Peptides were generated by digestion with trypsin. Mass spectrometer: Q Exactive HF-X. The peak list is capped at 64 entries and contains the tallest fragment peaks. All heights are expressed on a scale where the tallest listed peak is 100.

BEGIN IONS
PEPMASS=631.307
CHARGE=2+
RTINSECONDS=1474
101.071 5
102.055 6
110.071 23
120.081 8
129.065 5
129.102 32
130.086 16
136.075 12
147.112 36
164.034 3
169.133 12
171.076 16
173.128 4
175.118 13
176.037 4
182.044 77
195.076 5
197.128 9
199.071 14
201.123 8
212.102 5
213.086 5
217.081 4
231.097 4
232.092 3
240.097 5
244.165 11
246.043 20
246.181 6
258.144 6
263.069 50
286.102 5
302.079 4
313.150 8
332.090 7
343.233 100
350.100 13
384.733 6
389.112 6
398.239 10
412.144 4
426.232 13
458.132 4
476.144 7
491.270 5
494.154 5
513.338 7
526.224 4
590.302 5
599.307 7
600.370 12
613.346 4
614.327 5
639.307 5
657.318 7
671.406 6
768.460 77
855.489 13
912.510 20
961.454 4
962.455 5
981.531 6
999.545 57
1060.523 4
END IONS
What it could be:
* DM[Oxidation]SGSPASGIPVK [0.99]
Modified residues: oxidation on M2 | Share of listed intensity explained: 65% | Backbone bonds with an ion: 10 of 12 | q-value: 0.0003 | Measured neutral mass: 1260.599 Da | Order not fixed by the main ion series: D1-M2, G9-I10
Annotated peaks:
y1-H2O: 129.102
y1-NH3: 130.086
y1: 147.112
internal PV-CO: 169.133
internal PV: 197.128
b2-CH4SO: 199.071
internal SGS: 232.092
y2: 246.181
internal SGI: 258.144
b2: 263.069
b3-CH4SO: 286.102
internal GSPA: 313.150
b3-H2O: 332.090
y3: 343.233
b3: 350.100
y8 2+: 384.733
b4-H2O: 389.112
internal PASGI: 426.232
b5-H2O: 476.144
y11-H2O 2+: 491.270
b5: 494.154
y5: 513.338
precursor-CH4SO 2+: 599.307
y6: 600.370
y7: 671.406
y8: 768.460
y9: 855.489
y10: 912.510
y11-H2O: 981.531
y11: 999.545